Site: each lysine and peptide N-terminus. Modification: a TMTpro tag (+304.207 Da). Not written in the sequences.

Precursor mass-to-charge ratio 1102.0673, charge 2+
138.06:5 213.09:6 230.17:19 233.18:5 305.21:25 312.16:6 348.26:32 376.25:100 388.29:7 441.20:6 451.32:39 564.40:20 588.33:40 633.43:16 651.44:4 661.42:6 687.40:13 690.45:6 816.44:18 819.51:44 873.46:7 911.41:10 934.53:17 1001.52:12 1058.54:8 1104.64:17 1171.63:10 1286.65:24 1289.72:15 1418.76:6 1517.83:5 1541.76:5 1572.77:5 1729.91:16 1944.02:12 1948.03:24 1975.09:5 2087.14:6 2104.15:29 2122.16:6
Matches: {"APDVEGQGLDWS[+79.9663]LK": "very high, 99%"}
PTMs: phosphorylation on S12
Elemental formula: C83[13C]14H154N19[15N]4O32P
Theoretical neutral mass: 2202.1219 Da
Intensity explained: 77%
Bonds covered: 11 of 13
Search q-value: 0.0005
Source protein: Neuroblast differentiation-associated protein AHNAK (AHNAK, Q09666)
Residues: 1112-1125
Taxon: Homo sapiens
Order not shown by the fragments: P2-D3, W11-S12
Ion assignments: 213.09 -> internal PD | 305.21 -> whole tag | 312.16 -> internal PDV | 348.26 -> a1 | 376.25 -> b1 | 441.20 -> internal PDVE | 451.32 -> y1 | 564.40 -> y2 | 588.33 -> b3 | 633.43 -> y3-98 | 687.40 -> b4 | 816.44 -> b5 | 819.51 -> y4-98 | 873.46 -> b6 | 934.53 -> y5-98 | 1001.52 -> b7 | 1058.54 -> b8 | 1104.64 -> y7-98 | 1171.63 -> b9 | 1286.65 -> b10 | 1289.72 -> y9-98 | 1418.76 -> y10-98 | 1517.83 -> y11-98 | 1541.76 -> b12-98 | 1729.91 -> y13-98

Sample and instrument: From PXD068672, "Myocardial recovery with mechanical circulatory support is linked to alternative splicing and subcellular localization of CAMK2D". The analysed material came from Homo sapiens. Conditions of this sample: material: left ventricular myocardium. Cleavage enzyme: trypsin. These spectra were measured on Q Exactive HF-X. Multiply charged fragments may be listed at their singly charged m/z, since the data were charge-deconvoluted.